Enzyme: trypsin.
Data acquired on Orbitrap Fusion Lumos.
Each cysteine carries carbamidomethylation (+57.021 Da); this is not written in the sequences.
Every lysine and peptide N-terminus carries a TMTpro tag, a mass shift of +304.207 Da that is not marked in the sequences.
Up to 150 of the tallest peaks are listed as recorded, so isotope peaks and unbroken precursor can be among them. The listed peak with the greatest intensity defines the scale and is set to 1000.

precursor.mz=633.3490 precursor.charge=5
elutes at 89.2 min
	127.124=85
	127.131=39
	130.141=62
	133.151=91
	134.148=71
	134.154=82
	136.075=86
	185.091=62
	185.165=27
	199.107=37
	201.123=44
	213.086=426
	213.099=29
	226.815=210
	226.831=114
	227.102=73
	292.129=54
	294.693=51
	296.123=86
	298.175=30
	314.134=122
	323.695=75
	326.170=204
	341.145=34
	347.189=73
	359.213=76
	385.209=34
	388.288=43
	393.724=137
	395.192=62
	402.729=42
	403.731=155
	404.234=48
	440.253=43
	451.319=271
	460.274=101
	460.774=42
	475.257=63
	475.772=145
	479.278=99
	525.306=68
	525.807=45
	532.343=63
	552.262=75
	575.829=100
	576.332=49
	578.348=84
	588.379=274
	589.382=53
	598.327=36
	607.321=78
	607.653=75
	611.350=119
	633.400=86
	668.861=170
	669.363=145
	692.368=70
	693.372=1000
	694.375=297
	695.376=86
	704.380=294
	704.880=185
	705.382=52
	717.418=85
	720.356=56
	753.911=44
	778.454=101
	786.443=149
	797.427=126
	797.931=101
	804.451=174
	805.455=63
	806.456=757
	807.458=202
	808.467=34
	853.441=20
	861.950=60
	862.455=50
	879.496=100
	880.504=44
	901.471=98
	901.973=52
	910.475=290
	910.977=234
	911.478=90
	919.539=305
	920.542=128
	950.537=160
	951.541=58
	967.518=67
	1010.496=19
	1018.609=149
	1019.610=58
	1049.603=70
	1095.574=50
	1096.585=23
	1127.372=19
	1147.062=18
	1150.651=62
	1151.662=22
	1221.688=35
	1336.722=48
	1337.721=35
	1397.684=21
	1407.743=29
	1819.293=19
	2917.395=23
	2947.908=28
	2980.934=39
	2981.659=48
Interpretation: SSVDILVPDLPESVADATVATW[Trp->Kynurenin]HK
Match confidence: 0.90
Chemical formula: C129[13C]14H230N30[15N]4O45 | Monoisotopic mass: 3161.7105 Da | Share of listed intensity explained: 77% | Cleavages seen: 20 of 23 | Observed mass: 3161.709 Da
Peak identities:
y1: 451.319
y2: 588.379
y2^2: 294.693
y3: 778.454
y4: 879.496
y4^2: 440.253
y5: 950.537
y5^2: 475.772
y6: 1049.603
y6^2: 525.306
y7: 1150.651
y7^2: 575.829
y8: 1221.688
y8^2: 611.350
y9: 1336.722
y9^2: 668.861
y10: 1407.743
y10^2: 704.380
y11^2: 753.911
y12^2: 797.427
y13^2: 861.950
y14^2: 910.475
y14^3: 607.321
b2: 479.278
b3: 578.348
b4: 693.372
b5: 806.456
b6: 919.539
b7: 1018.609
y13-17^2: 853.441
y14-18^2: 901.471
int. PD-28: 185.091
int. PE-28: 199.107
int. TV: 201.123
int. PD: 213.086
int. PE: 227.102
int. TW[Trp->Kynurenin]: 292.129
int. PES-18: 296.123
int. PES: 314.134
int. PDL: 326.170
int. PDLPE: 552.262
reporter: 127.124
reporter: 127.131
reporter: 130.141
reporter: 133.151
reporter: 134.148
reporter: 134.154
y6^2 M+1: 525.807
y7^2 M+1: 576.332
y2 M+1: 589.382
y14^3 M+1: 607.653
y9^2 M+1: 669.363
b4 M+1: 694.375
b4 M+2: 695.376
y10^2 M+1: 704.880
y10^2 M+2: 705.382
y12^2 M+1: 797.931
b5 M+1: 807.458
b5 M+2: 808.467
y13^2 M+1: 862.455
y4 M+1: 880.504
y14-18^2 M+1: 901.973
y14^2 M+1: 910.977
y14^2 M+2: 911.478
b6 M+1: 920.542
y5 M+1: 951.541
b7 M+1: 1019.610
y7 M+1: 1151.662
y9 M+1: 1337.721